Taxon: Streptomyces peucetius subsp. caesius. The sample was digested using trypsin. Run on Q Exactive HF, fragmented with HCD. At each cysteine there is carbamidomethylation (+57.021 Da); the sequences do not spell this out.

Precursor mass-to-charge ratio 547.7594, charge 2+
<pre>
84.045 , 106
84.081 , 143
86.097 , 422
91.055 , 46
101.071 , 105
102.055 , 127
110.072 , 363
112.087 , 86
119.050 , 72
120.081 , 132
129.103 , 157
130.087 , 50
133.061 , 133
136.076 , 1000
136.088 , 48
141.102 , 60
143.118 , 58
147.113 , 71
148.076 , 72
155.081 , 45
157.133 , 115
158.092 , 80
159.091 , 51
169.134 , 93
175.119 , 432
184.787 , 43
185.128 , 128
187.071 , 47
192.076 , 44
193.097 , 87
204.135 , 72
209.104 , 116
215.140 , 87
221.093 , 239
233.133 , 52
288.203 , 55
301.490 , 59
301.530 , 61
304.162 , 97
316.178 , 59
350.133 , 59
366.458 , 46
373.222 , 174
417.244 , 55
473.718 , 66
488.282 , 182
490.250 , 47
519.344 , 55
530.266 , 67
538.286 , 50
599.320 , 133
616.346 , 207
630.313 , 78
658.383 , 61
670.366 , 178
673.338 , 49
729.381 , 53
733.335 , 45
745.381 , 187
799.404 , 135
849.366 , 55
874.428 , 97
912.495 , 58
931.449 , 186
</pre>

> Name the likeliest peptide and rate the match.
YGEEQALER
Confidence in the match: confident
Could also be: none in contention

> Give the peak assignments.
84.045: immonium E-H2O, 86.097: immonium L/I, 101.071: immonium Q, 102.055: immonium E, 112.087: immonium R-NH3, 136.076: immonium Y, 157.133: int. AL-CO, 158.092: y1-NH3, 175.119: y1, 185.128: int. AL, 187.071: int. GE, 193.097: a2, 221.093: b2, 304.162: y2, 350.133: b3, 417.244: y3, 488.282: y4, 599.320: y5-NH3, 616.346: y5, 745.381: y6, 874.428: y7, 931.449: y8

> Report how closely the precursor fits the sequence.
m/z calculated: 547.7593. Resulting error: +0.2 ppm.

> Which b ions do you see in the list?
b2 and b3.

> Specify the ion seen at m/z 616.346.
What appears at m/z 616.346 is y5, namely the last 5 residues (QALER), charge 1+.

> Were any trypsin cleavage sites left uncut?
Missed cleavages: none.